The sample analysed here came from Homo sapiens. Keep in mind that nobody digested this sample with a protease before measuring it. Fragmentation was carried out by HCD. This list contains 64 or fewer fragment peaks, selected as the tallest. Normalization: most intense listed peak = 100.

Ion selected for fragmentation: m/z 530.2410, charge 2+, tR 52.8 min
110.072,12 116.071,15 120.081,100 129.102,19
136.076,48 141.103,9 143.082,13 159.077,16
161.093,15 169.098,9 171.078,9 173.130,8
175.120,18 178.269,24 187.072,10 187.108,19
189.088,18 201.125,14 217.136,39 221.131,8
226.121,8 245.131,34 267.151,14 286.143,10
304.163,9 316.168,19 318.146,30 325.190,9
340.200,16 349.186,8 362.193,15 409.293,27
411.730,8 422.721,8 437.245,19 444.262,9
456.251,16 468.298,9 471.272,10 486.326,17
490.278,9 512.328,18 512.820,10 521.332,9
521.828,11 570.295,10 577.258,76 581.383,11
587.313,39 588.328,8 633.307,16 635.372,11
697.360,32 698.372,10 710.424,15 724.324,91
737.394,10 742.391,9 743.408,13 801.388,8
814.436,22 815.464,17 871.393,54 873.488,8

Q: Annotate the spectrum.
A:
m/z 175.120: y1 +R
m/z 304.163: y2 +E
m/z 577.258: y5 +GSE
m/z 724.324: y6 +F
m/z 871.393: y7 +F
m/z 189.088: b2 +ST
m/z 171.078: b2-H2O
m/z 318.146: b3-H2O
m/z 161.093: a2
m/z 120.081: F immonium

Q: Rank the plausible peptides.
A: STFFGSEER
Reliability: 0.99
Next best: none

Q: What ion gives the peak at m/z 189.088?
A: The peak at m/z 189.088 is assigned to b2, which represents the first 2 residues (ST), charge 1+.

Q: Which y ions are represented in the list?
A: y1, y2, y5, y6 and y7.